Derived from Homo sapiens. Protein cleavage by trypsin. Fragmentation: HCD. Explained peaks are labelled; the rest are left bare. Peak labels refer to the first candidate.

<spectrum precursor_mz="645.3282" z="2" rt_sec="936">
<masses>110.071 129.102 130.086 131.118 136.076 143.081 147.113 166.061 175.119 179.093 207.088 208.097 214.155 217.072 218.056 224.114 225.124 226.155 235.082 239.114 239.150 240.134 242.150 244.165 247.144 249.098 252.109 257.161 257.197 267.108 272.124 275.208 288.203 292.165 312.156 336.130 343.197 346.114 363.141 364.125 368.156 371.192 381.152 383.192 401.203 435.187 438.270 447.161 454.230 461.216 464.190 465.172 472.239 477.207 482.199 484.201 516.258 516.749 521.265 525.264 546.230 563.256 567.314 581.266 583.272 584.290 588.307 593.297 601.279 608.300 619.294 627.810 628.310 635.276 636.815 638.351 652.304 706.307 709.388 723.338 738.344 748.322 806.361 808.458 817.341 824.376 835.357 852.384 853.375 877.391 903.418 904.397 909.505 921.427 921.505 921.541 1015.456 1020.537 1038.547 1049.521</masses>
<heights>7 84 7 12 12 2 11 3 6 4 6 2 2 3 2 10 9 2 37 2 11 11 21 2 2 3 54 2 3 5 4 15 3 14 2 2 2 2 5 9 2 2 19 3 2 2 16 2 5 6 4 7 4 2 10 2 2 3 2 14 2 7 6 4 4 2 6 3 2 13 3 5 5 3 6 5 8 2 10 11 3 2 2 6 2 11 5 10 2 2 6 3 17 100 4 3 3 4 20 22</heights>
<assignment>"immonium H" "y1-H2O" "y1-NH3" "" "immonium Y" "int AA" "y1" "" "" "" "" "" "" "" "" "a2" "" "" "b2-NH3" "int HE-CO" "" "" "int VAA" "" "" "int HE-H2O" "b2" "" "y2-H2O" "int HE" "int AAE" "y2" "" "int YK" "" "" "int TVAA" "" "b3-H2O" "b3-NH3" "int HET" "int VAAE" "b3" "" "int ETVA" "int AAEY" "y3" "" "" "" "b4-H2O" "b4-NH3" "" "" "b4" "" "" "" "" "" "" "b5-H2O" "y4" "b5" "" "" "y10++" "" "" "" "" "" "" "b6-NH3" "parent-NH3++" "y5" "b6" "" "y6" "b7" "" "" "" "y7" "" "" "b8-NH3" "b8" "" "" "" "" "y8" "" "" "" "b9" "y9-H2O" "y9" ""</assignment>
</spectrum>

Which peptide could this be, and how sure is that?
NHETVAAEYKK (high, 99%)